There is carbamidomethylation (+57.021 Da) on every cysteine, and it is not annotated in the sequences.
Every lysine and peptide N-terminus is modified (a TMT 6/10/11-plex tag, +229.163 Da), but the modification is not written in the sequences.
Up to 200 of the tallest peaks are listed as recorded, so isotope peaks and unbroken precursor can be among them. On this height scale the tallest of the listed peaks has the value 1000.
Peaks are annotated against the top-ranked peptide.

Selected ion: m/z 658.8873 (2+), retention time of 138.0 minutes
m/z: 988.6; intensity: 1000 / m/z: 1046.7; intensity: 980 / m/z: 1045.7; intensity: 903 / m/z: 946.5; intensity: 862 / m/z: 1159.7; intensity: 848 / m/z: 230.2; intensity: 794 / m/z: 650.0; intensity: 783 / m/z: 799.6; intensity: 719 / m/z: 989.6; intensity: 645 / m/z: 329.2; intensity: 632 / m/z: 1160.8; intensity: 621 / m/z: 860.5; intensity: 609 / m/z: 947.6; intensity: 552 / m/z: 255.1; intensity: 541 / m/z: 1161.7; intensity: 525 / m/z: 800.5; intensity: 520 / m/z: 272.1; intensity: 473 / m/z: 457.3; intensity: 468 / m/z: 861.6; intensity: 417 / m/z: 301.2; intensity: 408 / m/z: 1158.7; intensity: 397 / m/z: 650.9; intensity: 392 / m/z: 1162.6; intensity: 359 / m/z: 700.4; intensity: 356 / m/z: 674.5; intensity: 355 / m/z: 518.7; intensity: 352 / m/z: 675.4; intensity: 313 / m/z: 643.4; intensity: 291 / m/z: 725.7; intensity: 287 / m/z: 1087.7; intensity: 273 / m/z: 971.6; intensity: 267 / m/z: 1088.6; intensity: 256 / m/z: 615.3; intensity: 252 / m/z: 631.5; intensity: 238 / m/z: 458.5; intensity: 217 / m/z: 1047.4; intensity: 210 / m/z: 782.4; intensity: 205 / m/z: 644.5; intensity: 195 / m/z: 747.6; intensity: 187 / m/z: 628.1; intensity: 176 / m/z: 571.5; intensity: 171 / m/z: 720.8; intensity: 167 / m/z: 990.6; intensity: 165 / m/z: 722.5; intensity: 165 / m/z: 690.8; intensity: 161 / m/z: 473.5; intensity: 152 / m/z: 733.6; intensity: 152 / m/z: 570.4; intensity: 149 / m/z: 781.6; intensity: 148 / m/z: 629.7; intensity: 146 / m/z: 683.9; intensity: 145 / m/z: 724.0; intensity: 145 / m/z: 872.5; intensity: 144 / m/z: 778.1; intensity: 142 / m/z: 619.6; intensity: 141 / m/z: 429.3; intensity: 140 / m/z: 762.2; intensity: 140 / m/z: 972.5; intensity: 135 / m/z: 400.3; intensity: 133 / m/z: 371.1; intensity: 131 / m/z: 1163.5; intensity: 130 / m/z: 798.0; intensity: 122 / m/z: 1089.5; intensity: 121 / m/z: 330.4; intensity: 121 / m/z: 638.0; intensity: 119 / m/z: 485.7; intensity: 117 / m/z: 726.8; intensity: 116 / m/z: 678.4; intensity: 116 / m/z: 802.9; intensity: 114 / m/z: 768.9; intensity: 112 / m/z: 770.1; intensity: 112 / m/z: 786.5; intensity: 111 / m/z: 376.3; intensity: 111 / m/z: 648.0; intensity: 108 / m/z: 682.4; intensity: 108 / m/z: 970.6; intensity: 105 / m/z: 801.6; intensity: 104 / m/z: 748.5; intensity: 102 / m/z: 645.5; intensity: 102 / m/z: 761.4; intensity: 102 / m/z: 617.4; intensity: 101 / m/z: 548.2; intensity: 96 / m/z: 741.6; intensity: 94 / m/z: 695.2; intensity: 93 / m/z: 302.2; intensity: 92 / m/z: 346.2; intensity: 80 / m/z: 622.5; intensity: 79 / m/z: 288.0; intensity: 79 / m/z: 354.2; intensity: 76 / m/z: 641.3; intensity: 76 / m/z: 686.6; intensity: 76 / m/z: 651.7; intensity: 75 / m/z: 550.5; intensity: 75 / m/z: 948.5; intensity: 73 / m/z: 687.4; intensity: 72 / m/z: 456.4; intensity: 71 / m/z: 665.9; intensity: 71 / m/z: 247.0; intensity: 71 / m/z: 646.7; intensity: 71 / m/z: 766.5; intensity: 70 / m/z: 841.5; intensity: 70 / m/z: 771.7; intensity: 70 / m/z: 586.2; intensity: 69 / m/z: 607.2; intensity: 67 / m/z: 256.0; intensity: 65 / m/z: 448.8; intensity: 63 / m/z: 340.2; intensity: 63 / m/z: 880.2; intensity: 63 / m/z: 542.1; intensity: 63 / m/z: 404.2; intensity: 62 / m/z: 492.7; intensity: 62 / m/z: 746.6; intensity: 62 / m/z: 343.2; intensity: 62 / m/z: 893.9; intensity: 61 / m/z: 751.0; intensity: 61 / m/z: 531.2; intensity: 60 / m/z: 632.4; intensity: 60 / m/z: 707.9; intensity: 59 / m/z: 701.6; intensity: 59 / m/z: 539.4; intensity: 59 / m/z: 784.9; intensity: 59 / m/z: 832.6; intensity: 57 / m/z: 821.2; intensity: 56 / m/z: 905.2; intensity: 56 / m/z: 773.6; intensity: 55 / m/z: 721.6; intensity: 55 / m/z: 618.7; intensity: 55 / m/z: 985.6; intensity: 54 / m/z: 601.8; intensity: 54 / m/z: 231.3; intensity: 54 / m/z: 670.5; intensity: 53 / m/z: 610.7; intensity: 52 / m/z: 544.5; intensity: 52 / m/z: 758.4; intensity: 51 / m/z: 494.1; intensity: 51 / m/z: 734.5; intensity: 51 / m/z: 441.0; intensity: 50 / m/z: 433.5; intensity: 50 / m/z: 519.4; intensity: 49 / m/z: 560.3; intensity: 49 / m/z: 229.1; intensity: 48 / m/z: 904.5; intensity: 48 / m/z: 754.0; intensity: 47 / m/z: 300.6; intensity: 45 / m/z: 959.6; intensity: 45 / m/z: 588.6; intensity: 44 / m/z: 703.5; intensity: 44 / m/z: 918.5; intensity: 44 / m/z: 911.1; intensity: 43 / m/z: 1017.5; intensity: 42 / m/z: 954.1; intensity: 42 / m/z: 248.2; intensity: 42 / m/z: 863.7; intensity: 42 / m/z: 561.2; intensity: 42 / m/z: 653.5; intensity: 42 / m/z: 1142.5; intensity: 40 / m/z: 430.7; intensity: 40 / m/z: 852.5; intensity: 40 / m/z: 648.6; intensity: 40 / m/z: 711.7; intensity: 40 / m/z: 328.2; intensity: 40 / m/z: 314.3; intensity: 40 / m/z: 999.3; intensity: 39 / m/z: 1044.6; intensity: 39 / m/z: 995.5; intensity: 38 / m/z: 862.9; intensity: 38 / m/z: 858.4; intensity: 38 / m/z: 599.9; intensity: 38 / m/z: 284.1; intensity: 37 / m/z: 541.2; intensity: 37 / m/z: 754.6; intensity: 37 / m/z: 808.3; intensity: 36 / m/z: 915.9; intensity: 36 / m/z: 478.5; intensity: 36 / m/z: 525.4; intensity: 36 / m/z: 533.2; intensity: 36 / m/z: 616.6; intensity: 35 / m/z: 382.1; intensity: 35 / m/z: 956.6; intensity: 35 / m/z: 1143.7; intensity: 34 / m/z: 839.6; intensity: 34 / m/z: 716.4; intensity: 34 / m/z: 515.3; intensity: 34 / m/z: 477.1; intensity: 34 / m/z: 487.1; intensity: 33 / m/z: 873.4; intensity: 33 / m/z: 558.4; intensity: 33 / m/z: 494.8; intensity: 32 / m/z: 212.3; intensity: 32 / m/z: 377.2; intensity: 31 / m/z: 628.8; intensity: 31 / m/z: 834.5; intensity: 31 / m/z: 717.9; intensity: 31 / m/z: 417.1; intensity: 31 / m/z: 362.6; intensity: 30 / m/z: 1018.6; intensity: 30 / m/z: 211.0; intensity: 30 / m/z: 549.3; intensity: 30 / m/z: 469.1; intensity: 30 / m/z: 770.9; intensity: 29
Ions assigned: 988.6 (y_8), 1045.7 (b_7), 946.5 (b_6), 650.0 (p-H2O^2), 799.6 (b_5), 989.6 (y_8 iso1), 329.2 (b_1), 860.5 (y_7), 947.6 (b_6 iso1), 272.1 (y_2), 457.3 (b_2), 861.6 (y_7 iso1), 301.2 (a_1), 700.4 (b_4), 674.5 (y_6), 643.4 (b_3), 971.6 (y_8-NH3), 781.6 (b_5-H2O), 429.3 (a_2), 972.5 (y_8-NH3 iso1), 682.4 (b_4-H2O), 617.4 (y_5), 701.6 (b_4 iso1)
Assignment: VQWGVFVPR
Est. probability: 99%
Precursor error: -0.3 ppm
Protein's organism: Homo sapiens
Observed mass: 1315.760 Da

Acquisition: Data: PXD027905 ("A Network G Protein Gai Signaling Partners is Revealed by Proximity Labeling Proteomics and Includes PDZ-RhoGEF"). Sample: Homo sapiens. The protein sample was treated with trypsin for digestion. Run on Orbitrap Fusion, fragmented with CID. Fragment m/z values are accurate only to about 0.5.